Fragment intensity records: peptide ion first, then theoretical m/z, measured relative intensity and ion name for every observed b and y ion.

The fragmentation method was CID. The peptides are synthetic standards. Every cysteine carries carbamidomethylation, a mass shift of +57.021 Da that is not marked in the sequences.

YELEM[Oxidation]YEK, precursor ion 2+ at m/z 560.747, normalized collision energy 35
276.155	14	y2
293.113	440	b2
358.152	2	y5²⁺
406.197	54	b3
414.694	20	y6²⁺
439.219	32	y3
479.215	5	y7²⁺
535.240	30	b4
586.254	64	y4
682.275	20	b5
715.297	217	y5
828.381	999	y6
845.339	13	b6
957.423	59	y7
974.381	66	b7

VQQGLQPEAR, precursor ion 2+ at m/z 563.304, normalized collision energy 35
175.119	17	y1
228.134	269	b2
246.156	70	y2
356.193	132	b3
357.201	21	y6²⁺
375.199	11	y3
413.214	35	b4
449.741	310	y8²⁺
472.251	999	y4
513.770	101	y9²⁺
526.298	196	b5
600.310	356	y5
654.357	471	b6
713.394	83	y6
751.410	7	b7
770.416	433	y7
880.452	55	b8
898.474	837	y8
951.489	37	b9
1026.533	1	y9

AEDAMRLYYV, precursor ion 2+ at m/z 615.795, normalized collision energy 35
201.087	26	b2
281.150	380	y2
316.114	30	b3
357.203	3	y5²⁺
387.151	24	b4
394.192	1	b7²⁺
444.213	65	y3
458.241	6	y7²⁺
475.724	82	b8²⁺
518.192	34	b5
557.255	999	b9²⁺
557.297	999	y4
580.276	19	y9²⁺
674.293	70	b6
713.398	62	y5
787.377	150	b7
844.439	61	y6
915.476	28	y7
950.440	768	b8
1030.503	75	y8
1113.503	120	b9
1159.545	1	y9

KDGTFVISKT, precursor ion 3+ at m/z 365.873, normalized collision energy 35
120.066	73	y1
124.584	1	y2²⁺
151.079	2	b3²⁺
168.100	5	y3²⁺
224.642	359	y4²⁺
244.129	13	b2
248.160	39	y2
274.176	186	y5²⁺
275.137	71	b5²⁺
301.151	25	b3
324.671	702	b6²⁺
335.193	298	y3
381.213	196	b7²⁺
398.234	15	y7²⁺
402.198	36	b4
424.729	52	b8²⁺
426.745	190	y8²⁺
448.277	999	y4
484.258	43	y9²⁺
488.777	117	b9²⁺
547.345	59	y5
549.267	520	b5
648.335	247	b6
694.413	1	y6
761.419	6	b7
848.451	3	b8

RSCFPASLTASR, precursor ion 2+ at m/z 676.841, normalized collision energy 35
244.140	33	b2
262.151	5	y2
333.188	6	y3
353.198	9	y7²⁺
360.168	5	b6²⁺
401.725	17	y8²⁺
404.171	17	b3
434.236	30	y4
460.226	9	b8²⁺
475.259	12	y9²⁺
510.750	23	b9²⁺
546.269	22	b10²⁺
547.320	12	y5
551.240	60	b4
555.274	22	y10²⁺
589.785	18	b11²⁺
598.790	10	y11²⁺
648.292	999	b5
705.389	5	y7
719.329	36	b6
802.442	72	y8
806.361	50	b7
919.445	60	b8
949.510	31	y9
1020.493	43	b9
1091.530	31	b10
1109.541	42	y10
1178.562	79	b11
1196.573	79	y11